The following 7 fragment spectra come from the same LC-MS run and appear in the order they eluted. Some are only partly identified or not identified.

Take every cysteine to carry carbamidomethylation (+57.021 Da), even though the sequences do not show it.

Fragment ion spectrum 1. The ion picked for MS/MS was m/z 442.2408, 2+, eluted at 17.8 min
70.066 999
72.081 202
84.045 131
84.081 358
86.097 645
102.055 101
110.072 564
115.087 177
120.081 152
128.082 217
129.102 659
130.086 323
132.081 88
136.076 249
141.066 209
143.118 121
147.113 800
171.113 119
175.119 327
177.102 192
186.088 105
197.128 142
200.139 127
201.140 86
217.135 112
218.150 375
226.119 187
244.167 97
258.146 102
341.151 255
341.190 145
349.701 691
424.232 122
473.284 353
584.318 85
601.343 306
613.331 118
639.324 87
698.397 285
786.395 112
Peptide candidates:
  GGAPQGQLR | favoured
Peak identities:
70.066 999 imm P
72.081 202 unassigned
84.045 131 imm Q-NH3
84.081 358 unassigned
86.097 645 imm L/I
102.055 101 unassigned
110.072 564 unassigned
115.087 177 unassigned
120.081 152 unassigned
128.082 217 unassigned
129.102 659 unassigned
130.086 323 unassigned
132.081 88 unassigned
136.076 249 unassigned
141.066 209 unassigned
143.118 121 unassigned
147.113 800 unassigned
171.113 119 unassigned
175.119 327 y1
177.102 192 unassigned
186.088 105 b3
197.128 142 unassigned
200.139 127 unassigned
201.140 86 unassigned
217.135 112 unassigned
218.150 375 unassigned
226.119 187 internal-GAP
244.167 97 unassigned
258.146 102 unassigned
341.151 255 unassigned
341.190 145 y6-NH3^2+
349.701 691 y6^2+
424.232 122 unassigned
473.284 353 y4
584.318 85 y5-NH3
601.343 306 y5
613.331 118 unassigned
639.324 87 unassigned
698.397 285 y6
786.395 112 unassigned

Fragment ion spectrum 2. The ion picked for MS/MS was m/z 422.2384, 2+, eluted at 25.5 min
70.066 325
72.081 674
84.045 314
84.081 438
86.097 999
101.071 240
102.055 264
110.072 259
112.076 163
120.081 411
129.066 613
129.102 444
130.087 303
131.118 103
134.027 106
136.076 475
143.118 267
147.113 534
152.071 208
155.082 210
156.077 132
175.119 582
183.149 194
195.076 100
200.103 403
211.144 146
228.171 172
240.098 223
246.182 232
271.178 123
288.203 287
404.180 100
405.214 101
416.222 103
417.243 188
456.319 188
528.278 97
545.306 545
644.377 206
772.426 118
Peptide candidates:
  AGAVQEIR | probable
Theoretical neutral mass: 842.4610 Da
Precursor error: +1.5 ppm
Matched intensity: 49%
Bond coverage: 7 of 7
Peak identities:
70.066 325 unassigned
72.081 674 imm V
84.045 314 imm E-H2O
84.081 438 unassigned
86.097 999 imm L/I
101.071 240 a2
102.055 264 imm E
110.072 259 unassigned
112.076 163 unassigned
120.081 411 unassigned
129.066 613 b2
129.102 444 unassigned
130.087 303 unassigned
131.118 103 unassigned
134.027 106 unassigned
136.076 475 unassigned
143.118 267 unassigned
147.113 534 unassigned
152.071 208 unassigned
155.082 210 unassigned
156.077 132 unassigned
175.119 582 y1
183.149 194 unassigned
195.076 100 unassigned
200.103 403 b3
211.144 146 unassigned
228.171 172 unassigned
240.098 223 unassigned
246.182 232 unassigned
271.178 123 y2-NH3
288.203 287 y2
404.180 100 unassigned
405.214 101 unassigned
416.222 103 unassigned
417.243 188 y3
456.319 188 unassigned
528.278 97 y4-NH3
545.306 545 y4
644.377 206 y5
772.426 118 y7

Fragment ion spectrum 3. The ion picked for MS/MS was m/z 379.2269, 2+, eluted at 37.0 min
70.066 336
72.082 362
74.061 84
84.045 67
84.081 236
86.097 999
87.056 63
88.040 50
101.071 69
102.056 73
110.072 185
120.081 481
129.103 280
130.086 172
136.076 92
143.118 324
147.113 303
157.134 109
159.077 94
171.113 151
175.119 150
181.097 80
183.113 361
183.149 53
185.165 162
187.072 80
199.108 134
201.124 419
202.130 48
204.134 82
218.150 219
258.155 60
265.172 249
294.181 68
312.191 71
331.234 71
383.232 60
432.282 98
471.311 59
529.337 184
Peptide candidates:
  EVPTIAK | probable
Theoretical neutral mass: 756.4382 Da
Precursor error: +1.4 ppm
Matched intensity: 65%
Bond coverage: 5 of 6
Peak identities:
70.066 336 imm P
72.082 362 imm V
74.061 84 imm T
84.045 67 imm E-H2O
84.081 236 imm K-NH3
86.097 999 imm L/I
87.056 63 unassigned
88.040 50 unassigned
101.071 69 unassigned
102.056 73 a1
110.072 185 unassigned
120.081 481 unassigned
129.103 280 y1-H2O
130.086 172 y1-NH3
136.076 92 unassigned
143.118 324 unassigned
147.113 303 y1
157.134 109 unassigned
159.077 94 unassigned
171.113 151 internal-PT-CO
175.119 150 unassigned
181.097 80 internal-PT-H2O
183.113 361 unassigned
183.149 53 unassigned
185.165 162 unassigned
187.072 80 unassigned
199.108 134 internal-PT
201.124 419 a2
202.130 48 unassigned
204.134 82 unassigned
218.150 219 y2
258.155 60 unassigned
265.172 249 y5^2+
294.181 68 internal-PTI-H2O
312.191 71 internal-PTI
331.234 71 y3
383.232 60 internal-PTIA
432.282 98 y4
471.311 59 unassigned
529.337 184 y5

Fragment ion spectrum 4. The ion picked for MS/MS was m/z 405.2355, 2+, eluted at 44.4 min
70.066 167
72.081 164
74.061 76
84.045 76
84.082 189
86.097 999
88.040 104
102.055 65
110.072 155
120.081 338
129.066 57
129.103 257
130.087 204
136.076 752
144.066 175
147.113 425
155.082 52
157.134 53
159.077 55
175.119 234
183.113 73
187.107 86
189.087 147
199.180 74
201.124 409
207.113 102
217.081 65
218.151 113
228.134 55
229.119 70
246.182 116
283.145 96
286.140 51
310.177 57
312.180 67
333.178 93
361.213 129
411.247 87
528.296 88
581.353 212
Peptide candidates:
  DLGLVHR | outside chance
  DLGIVHR | outside chance
The sequence fits with Ile and with Leu.
Peak identities (first sequence):
70.066 167 unassigned
72.081 164 imm V
74.061 76 unassigned
84.045 76 unassigned
84.082 189 unassigned
86.097 999 imm L/I
88.040 104 a1
102.055 65 unassigned
110.072 155 imm H
120.081 338 unassigned
129.066 57 unassigned
129.103 257 unassigned
130.087 204 unassigned
136.076 752 unassigned
144.066 175 unassigned
147.113 425 unassigned
155.082 52 unassigned
157.134 53 unassigned
159.077 55 unassigned
175.119 234 y1
183.113 73 unassigned
187.107 86 unassigned
189.087 147 unassigned
199.180 74 unassigned
201.124 409 a2
207.113 102 unassigned
217.081 65 unassigned
218.151 113 unassigned
228.134 55 unassigned
229.119 70 b2
246.182 116 unassigned
283.145 96 unassigned
286.140 51 b3
310.177 57 unassigned
312.180 67 y2
333.178 93 unassigned
361.213 129 unassigned
411.247 87 y3
528.296 88 unassigned
581.353 212 y5

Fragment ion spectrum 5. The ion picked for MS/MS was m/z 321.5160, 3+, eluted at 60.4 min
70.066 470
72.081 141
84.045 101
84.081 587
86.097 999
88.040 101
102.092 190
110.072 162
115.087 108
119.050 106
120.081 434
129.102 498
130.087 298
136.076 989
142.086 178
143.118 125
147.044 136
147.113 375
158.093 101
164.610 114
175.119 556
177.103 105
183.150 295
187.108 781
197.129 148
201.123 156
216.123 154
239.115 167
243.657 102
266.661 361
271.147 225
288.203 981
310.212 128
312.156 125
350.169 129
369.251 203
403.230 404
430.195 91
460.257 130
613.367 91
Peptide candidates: no confident match

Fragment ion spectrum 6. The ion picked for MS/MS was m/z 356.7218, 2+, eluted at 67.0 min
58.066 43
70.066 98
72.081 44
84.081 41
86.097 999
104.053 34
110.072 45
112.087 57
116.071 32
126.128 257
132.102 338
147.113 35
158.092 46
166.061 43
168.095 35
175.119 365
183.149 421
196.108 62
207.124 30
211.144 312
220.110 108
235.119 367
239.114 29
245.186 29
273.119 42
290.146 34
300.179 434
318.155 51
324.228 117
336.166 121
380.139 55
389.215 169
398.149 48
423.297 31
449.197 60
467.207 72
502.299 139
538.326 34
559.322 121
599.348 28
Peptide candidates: unassigned

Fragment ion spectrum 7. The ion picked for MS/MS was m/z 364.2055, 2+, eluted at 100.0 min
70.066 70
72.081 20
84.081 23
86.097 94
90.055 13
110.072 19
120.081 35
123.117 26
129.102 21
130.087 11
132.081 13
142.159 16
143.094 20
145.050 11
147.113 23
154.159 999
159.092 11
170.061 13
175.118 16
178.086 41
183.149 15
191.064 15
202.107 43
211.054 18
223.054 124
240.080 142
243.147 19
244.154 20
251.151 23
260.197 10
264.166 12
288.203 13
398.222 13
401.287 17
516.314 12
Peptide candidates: no reliable match

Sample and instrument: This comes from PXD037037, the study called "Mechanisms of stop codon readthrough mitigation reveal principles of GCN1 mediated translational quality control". The study covers Caenorhabditis elegans and Homo sapiens. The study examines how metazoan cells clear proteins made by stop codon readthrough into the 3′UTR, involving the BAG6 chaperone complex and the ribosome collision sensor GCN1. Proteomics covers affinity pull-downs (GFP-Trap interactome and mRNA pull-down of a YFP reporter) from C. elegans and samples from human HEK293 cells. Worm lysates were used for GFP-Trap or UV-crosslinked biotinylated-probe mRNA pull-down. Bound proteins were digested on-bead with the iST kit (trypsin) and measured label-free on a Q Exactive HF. Protease used: trypsin. Instrument used: Q Exactive HF. Fragmentation used: HCD.